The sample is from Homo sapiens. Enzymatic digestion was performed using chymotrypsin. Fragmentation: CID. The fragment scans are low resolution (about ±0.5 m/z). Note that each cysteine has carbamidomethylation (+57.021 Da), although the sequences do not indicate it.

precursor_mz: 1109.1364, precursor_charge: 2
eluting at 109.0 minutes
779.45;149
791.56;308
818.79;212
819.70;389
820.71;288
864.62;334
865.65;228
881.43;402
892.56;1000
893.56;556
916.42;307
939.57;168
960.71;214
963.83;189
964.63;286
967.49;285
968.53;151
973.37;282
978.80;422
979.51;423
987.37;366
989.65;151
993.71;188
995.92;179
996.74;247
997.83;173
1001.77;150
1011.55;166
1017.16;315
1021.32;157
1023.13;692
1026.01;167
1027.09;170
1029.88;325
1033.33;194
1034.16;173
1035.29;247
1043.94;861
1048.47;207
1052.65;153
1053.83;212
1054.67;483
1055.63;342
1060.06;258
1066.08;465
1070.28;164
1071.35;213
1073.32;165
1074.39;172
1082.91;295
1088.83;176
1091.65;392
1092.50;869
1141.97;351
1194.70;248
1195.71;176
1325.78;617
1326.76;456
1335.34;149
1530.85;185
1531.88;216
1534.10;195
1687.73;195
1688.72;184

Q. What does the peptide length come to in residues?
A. 20 residues long.

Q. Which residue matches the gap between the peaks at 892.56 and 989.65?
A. With a residue mass of 97.05, proline (P) matches the gap of 97.09.

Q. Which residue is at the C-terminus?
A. Leucine or isoleucine, written L/I.

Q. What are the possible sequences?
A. ILARNPNLPPETVDSLKNIL
How sure: near certain

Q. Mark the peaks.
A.
892.56: b8
1325.78: y12
893.56: b8 M+1
1326.76: y12 M+1
1531.88: b14 M+1
960.71: y17^2
1530.85: b14
1052.65: y19^2
989.65: b9
779.45: b7